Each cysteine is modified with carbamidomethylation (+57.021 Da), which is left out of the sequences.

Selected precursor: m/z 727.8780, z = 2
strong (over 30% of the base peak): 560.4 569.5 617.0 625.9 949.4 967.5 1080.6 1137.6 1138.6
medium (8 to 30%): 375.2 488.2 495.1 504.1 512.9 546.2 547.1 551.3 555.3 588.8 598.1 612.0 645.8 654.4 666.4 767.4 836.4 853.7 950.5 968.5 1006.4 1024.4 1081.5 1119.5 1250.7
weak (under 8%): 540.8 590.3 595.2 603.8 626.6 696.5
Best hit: AGATHIDTSILGIGE (99%)
Modifications: none | Backbone bonds with an ion: 8 of 14 | Protein match: Homocitrate synthase, mitochondrial (lys4, Q9Y823) | Observed mass: 1453.741 Da
Annotated peaks: 375.2 [y4], 488.2 [y5], 540.8 [b11(2+)], 551.3 [b6], 569.5 [b12(2+)], 625.9 [b13(2+)], 654.4 [b14(2+)], 666.4 [b7], 767.4 [b8], 836.4 [b9-18], 949.4 [b10-18], 950.5 [b10-18 isotope], 967.5 [b10], 968.5 [b10 isotope], 1080.6 [b11], 1081.5 [b11 isotope], 1119.5 [b12-18], 1137.6 [b12], 1138.6 [b12 isotope], 1250.7 [b13]

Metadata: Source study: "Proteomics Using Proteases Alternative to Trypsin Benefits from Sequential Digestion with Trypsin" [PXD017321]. The analysed material came from Schizosaccharomyces pombe OY26. Recorded for this sample: strain: oy26; material: whole cell lysate; extract: in-gel digest with GluC. The proteins had been digested by Glu-C. For these measurements the instrument was LTQ Orbitrap Elite and fragmentation was done by CID. Expect fragment mass errors of up to 0.5 m/z.